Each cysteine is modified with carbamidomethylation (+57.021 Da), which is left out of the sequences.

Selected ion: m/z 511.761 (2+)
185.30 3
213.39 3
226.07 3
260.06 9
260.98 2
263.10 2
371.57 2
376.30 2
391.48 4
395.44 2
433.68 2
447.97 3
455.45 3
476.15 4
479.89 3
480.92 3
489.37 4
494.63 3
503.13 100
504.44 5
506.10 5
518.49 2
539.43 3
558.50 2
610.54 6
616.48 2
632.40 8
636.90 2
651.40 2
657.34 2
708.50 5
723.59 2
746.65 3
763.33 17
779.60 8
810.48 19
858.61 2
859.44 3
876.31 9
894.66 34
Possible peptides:
  KDAW(+3.99)EELK (90%)
Formula: C45H71N11O16
Theoretical neutral mass: 1021.5080 Da
Matched intensity: 64%
Bonds covered: 5 of 7
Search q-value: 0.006
Neutral mass: 1021.507 Da
Order taken from the database: W4-E6
Fragment assignments: b2-18 at 226.07, y2 or y4^2+ at 260.06, y7^2+ at 447.97, precursor-18^2+ at 503.13, y5 at 708.50, b6 at 763.33, y6 at 779.60, b7-18 at 858.61, b7-17 at 859.44, b7 at 876.31, y7 at 894.66

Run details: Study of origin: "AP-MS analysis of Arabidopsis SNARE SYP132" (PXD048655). Origin (species): Arabidopsis thaliana. Protein digestion was performed with trypsin. Spectra from LTQ Orbitrap Elite, fragmentation method CID. Fragments were measured at unit resolution, so match them within 0.5 m/z.